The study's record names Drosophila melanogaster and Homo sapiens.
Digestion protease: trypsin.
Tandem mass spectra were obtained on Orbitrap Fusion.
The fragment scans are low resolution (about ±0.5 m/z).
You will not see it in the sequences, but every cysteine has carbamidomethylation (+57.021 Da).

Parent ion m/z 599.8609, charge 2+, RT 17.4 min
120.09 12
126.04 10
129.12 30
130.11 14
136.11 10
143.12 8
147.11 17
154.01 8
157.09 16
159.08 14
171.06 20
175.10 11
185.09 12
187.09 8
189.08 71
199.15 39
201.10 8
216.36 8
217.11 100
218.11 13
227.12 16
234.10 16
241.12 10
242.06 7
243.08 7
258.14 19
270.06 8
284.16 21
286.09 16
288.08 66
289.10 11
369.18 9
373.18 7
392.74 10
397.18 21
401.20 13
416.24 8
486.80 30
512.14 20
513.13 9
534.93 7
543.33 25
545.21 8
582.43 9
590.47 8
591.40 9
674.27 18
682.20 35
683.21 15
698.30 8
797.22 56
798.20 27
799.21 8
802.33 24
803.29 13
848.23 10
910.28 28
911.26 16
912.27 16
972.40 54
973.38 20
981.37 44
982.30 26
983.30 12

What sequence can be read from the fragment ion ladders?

The 2+ precursor at m/z 599.8609 corresponds to a neutral mass of 1197.707 Da.

y series, read from the C-terminus, beginning at water plus a proton (19.018):
y1 147.11: +128.09 = K/Q
y3 416.24: +269.13 = a gap that may be L/I + R (this step gives no order)
y4 545.21: +128.97 = E
y5 674.27: +129.06 = E
y6 802.33: +128.06 = K/Q
y8 972.40: +170.07 = a gap that may be A + V, or G + L/I (this step gives no order)
The whole peptide (MH+) lies 226.31 above the last y ion, matching a gap that may be E + P, or L/I + L/I (this step gives no order)

Take a proton (1.007) as the start and read the b series from the N-terminus:
b2 227.12: +226.11 = a gap that may be E + P, or L/I + L/I (this step gives no order)
b3 284.16: +57.04 = G
b4 397.18: +113.02 = L/I

Reading, N- to C-terminus: [gap 226.11]GL(K/Q)EE[gap 269.13](K/Q) (unresolved stretches are given as masses). Any L could be I.

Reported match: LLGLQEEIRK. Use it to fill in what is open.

226.11 Da is LL, whose residues add up to 226.168.
269.13 Da is IR, whose residues add up to 269.185.
The peptide's calculated mass is 1197.708 Da.

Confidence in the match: very high
Ions assigned: {"147.11": "y1", "199.15": "a2", "227.12": "b2", "284.16": "b3", "286.09": "y2-NH3", "369.18": "a4", "397.18": "b4", "416.24": "y3", "486.80": "y8 2+", "543.33": "y9 2+", "545.21": "y4", "674.27": "y5", "802.33": "y6", "803.29": "y6 M+1", "972.40": "y8", "973.38": "y8 M+1"}